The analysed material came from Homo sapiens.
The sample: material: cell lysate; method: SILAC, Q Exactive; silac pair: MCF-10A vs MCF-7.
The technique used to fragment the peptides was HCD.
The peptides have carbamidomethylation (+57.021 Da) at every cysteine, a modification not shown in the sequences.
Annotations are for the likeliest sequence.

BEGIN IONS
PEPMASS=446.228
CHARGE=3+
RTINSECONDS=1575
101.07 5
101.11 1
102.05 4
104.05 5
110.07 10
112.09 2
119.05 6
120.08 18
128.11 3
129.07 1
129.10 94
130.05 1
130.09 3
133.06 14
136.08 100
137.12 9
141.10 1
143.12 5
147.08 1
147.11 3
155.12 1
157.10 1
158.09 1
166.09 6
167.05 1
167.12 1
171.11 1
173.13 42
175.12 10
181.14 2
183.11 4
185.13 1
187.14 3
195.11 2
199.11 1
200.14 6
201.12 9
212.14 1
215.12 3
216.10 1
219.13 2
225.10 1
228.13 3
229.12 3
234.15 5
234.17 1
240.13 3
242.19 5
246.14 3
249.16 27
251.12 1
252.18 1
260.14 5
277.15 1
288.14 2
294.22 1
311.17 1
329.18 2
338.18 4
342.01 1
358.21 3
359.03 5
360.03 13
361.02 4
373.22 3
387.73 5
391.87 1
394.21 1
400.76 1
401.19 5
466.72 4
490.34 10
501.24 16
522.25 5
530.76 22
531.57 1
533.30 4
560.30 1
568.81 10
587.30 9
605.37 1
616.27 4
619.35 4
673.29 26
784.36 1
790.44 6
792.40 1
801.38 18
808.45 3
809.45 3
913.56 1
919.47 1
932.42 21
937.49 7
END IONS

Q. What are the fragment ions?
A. 175.12 (y1 +R), 338.18 (y2 +Y), 501.24 (y3 +Y), 251.12 (y3^2), 616.27 (y4 +D), 673.29 (y5 +G), 801.38 (y6 +K), 401.19 (y6^2), 932.42 (y7 +M), 466.72 (y7^2), 530.76 (y8^2 +K), 587.30 (y9^2 +L), 391.87 (y9^3), 277.15 (b2 +YL), 158.09 (y1-NH3), 784.36 (y6-NH3), 522.25 (y8-NH3^2), 249.16 (a2), 242.19 (LK internal), 260.14 (KM internal), 373.22 (LKM internal), 101.11 (imm(K)), 104.05 (imm(M)), 112.09 (imm(R-NH3)), 136.08 (imm(Y))

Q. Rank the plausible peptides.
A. YLKMKGDYYR [0.99]